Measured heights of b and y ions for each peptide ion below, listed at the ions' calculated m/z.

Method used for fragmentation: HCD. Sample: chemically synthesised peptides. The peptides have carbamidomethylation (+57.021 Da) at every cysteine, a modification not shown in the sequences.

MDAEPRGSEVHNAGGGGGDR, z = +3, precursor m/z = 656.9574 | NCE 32
175.119=227 y1
247.075=145 b2
318.112=57 b3
447.154=49 b4
449.200=391 y10(2+)
498.734=117 y11(2+)
518.232=136 y6
536.740=54 b10(2+)
575.253=1000 y7
605.269=472 b11(2+)
646.290=753 y8
662.291=656 b12(2+)
697.810=314 b13(2+)
760.333=884 y9
761.859=204 y16(2+)
826.380=122 y17(2+)
861.899=96 y18(2+)
897.877=101 b19(2+)
973.404=447 b9
1072.473=655 b10

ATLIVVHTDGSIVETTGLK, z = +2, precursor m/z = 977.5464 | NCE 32
147.113=156 y1
173.092=111 b2
260.197=84 y2
286.176=568 b3
317.218=204 y3
399.260=900 b4
418.266=244 y4
498.329=599 b5
519.314=287 y5
547.796=27 b11(2+)
597.397=161 b6
604.338=27 b12(2+)
648.356=240 y6
653.872=35 b13(2+)
679.352=524 y13(2+)
728.886=219 y14(2+)
734.456=149 b7
747.425=235 y7
778.420=169 y15(2+)
834.962=127 y16(2+)
835.504=144 b8
860.509=95 y8
891.504=85 y17(2+)
942.028=42 y18(2+)
947.541=56 y9
950.531=87 b9
1004.562=385 y10
1007.552=31 b10
1094.584=71 b11
1119.589=374 y11
1207.668=98 b12
1220.637=872 y12
1306.737=91 b13
1357.696=1000 y13
1435.779=72 b14
1456.764=594 y14
1555.833=290 y15
1668.917=31 y16
1694.896=36 b17

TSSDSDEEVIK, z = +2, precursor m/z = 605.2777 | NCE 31
147.113=316 y1
189.087=593 b2
260.197=133 y2
359.265=62 y3
391.146=41 b4
488.308=50 y4
511.238=41 y9(2+)
554.754=46 y10(2+)
617.350=97 y5
732.377=175 y6
819.409=455 y7
934.436=385 y8
1021.468=1000 y9
1108.500=183 y10

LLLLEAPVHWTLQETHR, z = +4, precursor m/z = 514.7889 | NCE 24
175.119=22 y1
207.116=14 y3(2+)
227.175=948 b2
271.638=10 y4(2+)
312.178=11 y2
335.667=16 y5(2+)
340.259=151 b3
413.226=34 y3
453.344=15 b4
468.577=85 y11(3+)
492.257=119 y12(3+)
535.271=108 y13(3+)
535.773=31 y8(2+)
542.268=72 y4
572.965=418 y14(3+)
604.302=67 y9(2+)
610.660=456 y15(3+)
648.355=64 y16(3+)
653.836=16 y10(2+)
670.327=57 y5
702.363=421 y11(2+)
737.881=468 y12(2+)
783.411=22 y6
802.402=1000 y13(2+)
858.944=277 y14(2+)
884.458=27 y7
915.487=24 y15(2+)
1070.538=27 y8

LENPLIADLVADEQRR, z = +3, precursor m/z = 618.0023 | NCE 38
175.119=367 y1
243.134=560 b2
294.664=146 y4(2+)
357.177=101 b3
437.230=46 y7(2+)
454.230=28 b4
459.279=66 y3
493.773=607 y8(2+)
551.286=151 y9(2+)
586.805=527 y10(2+)
588.321=246 y4
643.347=749 y11(2+)
699.889=377 y12(2+)
703.348=39 y5
748.415=1000 y13(2+)
774.385=69 y6
805.436=433 y14(2+)
869.958=116 y15(2+)
873.454=56 y7
986.538=50 y8
1172.602=38 y10

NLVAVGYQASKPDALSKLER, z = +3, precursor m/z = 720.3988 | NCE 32
175.119=335 y1
228.134=1000 b2
304.162=26 y2
327.203=744 b3
398.240=282 b4
417.246=55 y3
497.308=45 b5
514.790=78 y9(2+)
578.838=34 y10(2+)
622.354=32 y11(2+)
632.373=85 y5
657.872=74 y12(2+)
721.902=132 y13(2+)
803.433=135 y14(2+)
816.494=115 y7
831.944=710 y15(2+)
881.478=406 y16(2+)
916.997=892 y17(2+)
931.521=58 y8
966.531=565 y18(2+)
1003.521=92 b10
1028.573=646 y9
1156.668=59 y10
1243.700=127 y11
1314.738=133 y12
1442.796=47 y13

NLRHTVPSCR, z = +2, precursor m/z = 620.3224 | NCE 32
175.119=656 y1
384.235=596 b3
428.708=241 y7(2+)
506.759=193 y8(2+)
519.234=770 y4
719.350=456 y6
721.410=603 b6
856.409=1000 y7
1065.526=211 b9

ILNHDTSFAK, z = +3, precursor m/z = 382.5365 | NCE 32
147.113=810 y1
183.113=186 y3(2+)
218.150=612 y2
227.175=56 b2
239.642=7 b4(2+)
297.156=10 b5(2+)
365.218=97 y3
403.196=1000 y7(2+)
452.250=112 y4
460.217=432 y8(2+)
500.248=23 b9(2+)
516.759=173 y9(2+)
553.298=349 y5
593.304=19 b5
668.325=627 y6
694.352=5 b6
805.384=265 y7
919.427=49 y8

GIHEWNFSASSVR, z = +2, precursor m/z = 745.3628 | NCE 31
171.113=6 b2
175.119=99 y1
274.187=21 y2
308.172=511 b3
361.219=29 y3
437.214=388 b4
448.251=57 y4
519.289=64 y5
606.321=188 y6
623.294=80 b5
660.310=1000 y11(2+)
716.852=29 y12(2+)
737.337=129 b6
753.389=190 y7
867.432=426 y8
884.405=36 b7
971.437=13 b8
1042.474=6 b9
1053.511=782 y9
1129.506=6 b10
1182.554=582 y10
1319.613=46 y11

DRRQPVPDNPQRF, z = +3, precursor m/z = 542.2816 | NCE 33
166.086=49 y1
214.622=56 b3(2+)
272.135=12 b2
274.153=28 y4(2+)
278.651=115 b4(2+)
322.187=16 y2
327.178=23 b5(2+)
331.174=5 y5(2+)
376.712=163 b6(2+)
425.238=95 b7(2+)
428.236=27 b3
437.214=121 y7(2+)
450.246=11 y3
482.752=1000 b8(2+)
539.773=362 b9(2+)
547.299=130 y4
588.299=15 b10(2+)
652.329=71 b11(2+)
661.342=333 y5
677.355=21 y11(2+)
752.416=5 b6
776.369=32 y6
873.421=251 y7
1069.542=19 y9
1197.601=3 y10